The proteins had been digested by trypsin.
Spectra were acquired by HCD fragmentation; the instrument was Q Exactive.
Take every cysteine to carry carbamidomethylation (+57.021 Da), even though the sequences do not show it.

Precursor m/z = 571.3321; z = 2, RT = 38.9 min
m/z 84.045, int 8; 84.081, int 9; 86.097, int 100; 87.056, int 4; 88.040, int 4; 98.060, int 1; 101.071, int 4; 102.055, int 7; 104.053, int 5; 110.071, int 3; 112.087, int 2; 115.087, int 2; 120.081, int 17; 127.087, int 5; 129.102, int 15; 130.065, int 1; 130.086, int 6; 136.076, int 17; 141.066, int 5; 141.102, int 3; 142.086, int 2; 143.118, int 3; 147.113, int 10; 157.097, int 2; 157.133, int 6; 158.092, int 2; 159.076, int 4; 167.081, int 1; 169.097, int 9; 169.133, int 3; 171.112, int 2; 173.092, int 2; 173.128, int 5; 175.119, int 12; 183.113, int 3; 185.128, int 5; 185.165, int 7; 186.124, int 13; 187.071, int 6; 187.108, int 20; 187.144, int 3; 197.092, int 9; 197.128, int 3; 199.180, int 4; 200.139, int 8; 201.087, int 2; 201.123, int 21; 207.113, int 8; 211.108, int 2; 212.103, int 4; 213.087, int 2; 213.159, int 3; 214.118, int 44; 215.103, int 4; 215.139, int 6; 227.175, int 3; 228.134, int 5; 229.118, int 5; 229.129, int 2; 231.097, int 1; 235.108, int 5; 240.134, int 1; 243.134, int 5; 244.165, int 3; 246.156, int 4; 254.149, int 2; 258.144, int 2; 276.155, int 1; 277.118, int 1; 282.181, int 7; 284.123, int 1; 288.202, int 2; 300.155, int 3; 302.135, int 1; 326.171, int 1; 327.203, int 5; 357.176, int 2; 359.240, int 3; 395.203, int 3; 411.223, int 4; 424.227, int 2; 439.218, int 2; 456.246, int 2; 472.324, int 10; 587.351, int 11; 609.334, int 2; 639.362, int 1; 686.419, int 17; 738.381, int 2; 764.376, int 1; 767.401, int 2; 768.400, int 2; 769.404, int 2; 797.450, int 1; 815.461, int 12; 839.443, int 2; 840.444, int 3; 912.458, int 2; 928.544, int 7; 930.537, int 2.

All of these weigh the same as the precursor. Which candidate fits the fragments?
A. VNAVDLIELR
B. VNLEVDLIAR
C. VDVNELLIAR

B, which is VNLEVDLIAR. Ion types: b and y; matched: 4 for A, 11 for B and 5 for C.

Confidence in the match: very strong, 99%
Fragment matches:
84.05 E-H2O immonium
86.10 L/I immonium
87.06 N immonium
88.04 D immonium
102.06 E immonium
112.09 R-NH3 immonium
157.13 int. IA-CO
158.09 y1-NH3
175.12 y1
185.13 int. IA
186.12 a2
187.11 int. VD-CO
197.09 b2-NH3
199.18 int. LI-CO
200.14 int. NL-CO
201.12 int. EV-CO
211.11 int. EV-H2O
214.12 b2
215.10 int. VD
215.14 int. LE-CO
227.18 int. LI
228.13 int. NL
229.12 int. EV
229.13 y2-NH3
243.13 int. LE
246.16 y2
327.20 b3
357.18 int. NLE
359.24 y3
439.22 b4-NH3
456.25 b4
472.32 y4
587.35 y5
686.42 y6
797.45 y7-H2O
815.46 y7
928.54 y8